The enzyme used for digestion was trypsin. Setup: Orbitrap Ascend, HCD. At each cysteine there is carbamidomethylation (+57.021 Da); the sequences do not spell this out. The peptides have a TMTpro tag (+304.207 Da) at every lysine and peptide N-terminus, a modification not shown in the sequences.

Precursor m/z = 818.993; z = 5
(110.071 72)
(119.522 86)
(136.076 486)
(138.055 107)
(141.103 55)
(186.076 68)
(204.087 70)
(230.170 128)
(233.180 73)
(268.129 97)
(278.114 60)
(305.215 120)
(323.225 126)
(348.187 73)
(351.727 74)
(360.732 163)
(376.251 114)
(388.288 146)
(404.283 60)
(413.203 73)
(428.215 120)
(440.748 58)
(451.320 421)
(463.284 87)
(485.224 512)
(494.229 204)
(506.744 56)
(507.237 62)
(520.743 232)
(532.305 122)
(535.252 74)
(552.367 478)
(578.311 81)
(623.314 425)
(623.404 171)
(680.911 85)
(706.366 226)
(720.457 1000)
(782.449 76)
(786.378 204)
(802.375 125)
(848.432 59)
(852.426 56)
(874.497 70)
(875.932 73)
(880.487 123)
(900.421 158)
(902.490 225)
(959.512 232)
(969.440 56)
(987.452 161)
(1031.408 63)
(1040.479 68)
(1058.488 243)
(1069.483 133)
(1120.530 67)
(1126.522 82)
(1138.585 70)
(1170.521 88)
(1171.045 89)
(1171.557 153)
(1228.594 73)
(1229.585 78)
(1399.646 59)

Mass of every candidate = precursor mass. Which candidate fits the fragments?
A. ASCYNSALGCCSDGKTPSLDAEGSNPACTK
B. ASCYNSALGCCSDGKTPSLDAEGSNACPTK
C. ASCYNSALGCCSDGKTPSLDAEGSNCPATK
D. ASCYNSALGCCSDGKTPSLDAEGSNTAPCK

Candidate C.

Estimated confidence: 99%
Fragment ions:
m/z 136.076: Imm-Y
m/z 278.114: internal-YN
m/z 305.215: intact tag
m/z 351.727: y(4)-H2O++
m/z 360.732: y(4)++
m/z 376.251: b(1)
m/z 413.203: internal-PSLD
m/z 440.748: y(5)++
m/z 451.320: y(1)
m/z 463.284: b(2)
m/z 552.367: y(2)
m/z 623.314: b(3)
m/z 623.404: y(3)
m/z 720.457: y(4)
m/z 786.378: b(4)
m/z 848.432: y(19)+++
m/z 875.932: y(14)++
m/z 880.487: y(5)
m/z 900.421: b(5)
m/z 969.440: b(6)-H2O
m/z 987.452: b(6)
m/z 1040.479: b(7)-H2O
m/z 1058.488: b(7)
m/z 1120.530: b(15)++
m/z 1138.585: y(8)
m/z 1171.045: b(16)++
m/z 1171.557: b(16)++ isotope
m/z 1228.594: b(9)